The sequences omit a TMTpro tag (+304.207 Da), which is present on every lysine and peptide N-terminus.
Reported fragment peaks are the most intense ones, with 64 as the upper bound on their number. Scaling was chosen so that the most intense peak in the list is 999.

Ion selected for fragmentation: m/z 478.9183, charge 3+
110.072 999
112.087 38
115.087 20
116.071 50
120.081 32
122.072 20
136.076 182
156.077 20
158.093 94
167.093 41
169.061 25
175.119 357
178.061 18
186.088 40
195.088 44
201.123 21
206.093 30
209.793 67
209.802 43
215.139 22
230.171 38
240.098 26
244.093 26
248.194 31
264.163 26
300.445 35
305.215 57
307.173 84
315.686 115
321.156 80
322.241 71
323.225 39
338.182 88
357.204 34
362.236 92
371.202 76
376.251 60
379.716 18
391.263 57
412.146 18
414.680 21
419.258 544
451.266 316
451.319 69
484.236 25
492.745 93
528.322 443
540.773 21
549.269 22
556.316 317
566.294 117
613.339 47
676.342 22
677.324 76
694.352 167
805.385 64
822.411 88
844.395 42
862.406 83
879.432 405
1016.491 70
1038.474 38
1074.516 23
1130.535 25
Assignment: GGHGQQDLYR, 0.99
Modified residues: only the fixed ones
Chemical formula: C55[13C]7H96N18[15N]2O19
Explained intensity: 83%
Bonds covered: 9 of 9
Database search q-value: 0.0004
From protein: TBC1 domain family member 10B (TBC1D10B, Q4KMP7)
Stretches of unproven order: none
Labelled peaks: 110.072 -> immonium H, 112.087 -> immonium R-17, 136.076 -> immonium Y, 158.093 -> y1-17, 167.093 -> int. GH-28, 175.119 -> y1, 186.088 -> int. GQ, 195.088 -> int. GH, 244.093 -> int. QD, 305.215 -> intact tag, 307.173 -> b4^2+, 321.156 -> y2-17, 338.182 -> y2, 362.236 -> b1, 371.202 -> b5^2+, 391.263 -> a2, 419.258 -> b2, 451.266 -> y3, 484.236 -> b7-17^2+, 492.745 -> b7^2+, 528.322 -> a3, 540.773 -> b8-17^2+, 549.269 -> y4-17, 556.316 -> b3, 566.294 -> y4, 613.339 -> b4, 676.342 -> y5-18, 677.324 -> y5-17, 694.352 -> y5, 805.385 -> y6-17, 822.411 -> y6, 862.406 -> y7-17, 879.432 -> y7, 1016.491 -> y8

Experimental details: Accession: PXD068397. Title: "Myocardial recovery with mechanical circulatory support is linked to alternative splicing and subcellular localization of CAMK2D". In terms of species, the sample is from Homo sapiens. The proteins were cleaved with trypsin. MS/MS acquired on Q Exactive HF-X. These are deconvoluted peaks, so an ion of higher charge, the precursor included, can appear at its 1+ m/z.